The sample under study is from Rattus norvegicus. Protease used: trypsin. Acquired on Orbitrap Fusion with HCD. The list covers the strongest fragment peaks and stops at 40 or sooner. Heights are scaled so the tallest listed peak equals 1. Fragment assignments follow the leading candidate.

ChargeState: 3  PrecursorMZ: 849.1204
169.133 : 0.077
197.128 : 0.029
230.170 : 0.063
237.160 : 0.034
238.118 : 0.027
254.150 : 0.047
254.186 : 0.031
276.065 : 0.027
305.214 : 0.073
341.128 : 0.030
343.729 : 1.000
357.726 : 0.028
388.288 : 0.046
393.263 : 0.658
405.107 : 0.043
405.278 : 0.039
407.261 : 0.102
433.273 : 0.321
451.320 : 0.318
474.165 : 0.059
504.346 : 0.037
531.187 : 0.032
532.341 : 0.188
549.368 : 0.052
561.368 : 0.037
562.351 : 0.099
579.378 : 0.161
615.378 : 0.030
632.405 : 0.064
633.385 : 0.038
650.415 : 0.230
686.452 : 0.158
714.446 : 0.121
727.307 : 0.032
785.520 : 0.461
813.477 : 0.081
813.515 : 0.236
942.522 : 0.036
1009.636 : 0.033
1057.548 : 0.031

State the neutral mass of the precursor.
2544.339 Da. Working: subtract the proton mass 1.00728 from the m/z, then multiply by 3.

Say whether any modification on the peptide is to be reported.
Yes - a TMTpro tag on the N-terminus, oxidation on M3, carbamidomethylation on C11 and a TMTpro tag on K17.

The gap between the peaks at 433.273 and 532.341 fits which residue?
The residue matching the gap of 99.068 is valine (V), residue mass 99.068.

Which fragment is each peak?
451.32 = y1, 579.38 = y2, 650.42 = y3, 813.48 = y4, 942.52 = y5, 1057.55 = y6, 433.27 = b1, 532.34 = b2, 561.37 = y2-H2O, 562.35 = y2-NH3, 632.41 = y3-H2O, 633.39 = y3-NH3, 615.38 = b3-CH4SO, 714.45 = b4-CH4SO, 813.52 = b5-CH4SO, 1009.64 = b7-CH4SO, 405.28 = a1, 504.35 = a2, 254.15 = internal-PVG, 405.11 = internal-C[+57.0215]DE, 474.17 = internal-PTC[+57.0215]D, 305.21 = cleaved tag

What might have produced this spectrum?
{"[+304.2071]-QVM[+15.9949]VVPVGPTC[+57.0215]DEYAQK[+304.2071]": "probable"}

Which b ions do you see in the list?
b1 and b2.

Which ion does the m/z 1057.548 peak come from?
It is y6 at m/z 1057.548: the last 6 residues (DEYAQK), charge 1+.

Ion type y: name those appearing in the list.
y1, y2, y3, y4, y5 and y6.

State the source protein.
Threonine--tRNA ligase 1, cytoplasmic (Tars1, Q5XHY5), residues 592 to 608; number of other genes with the same peptide: 1.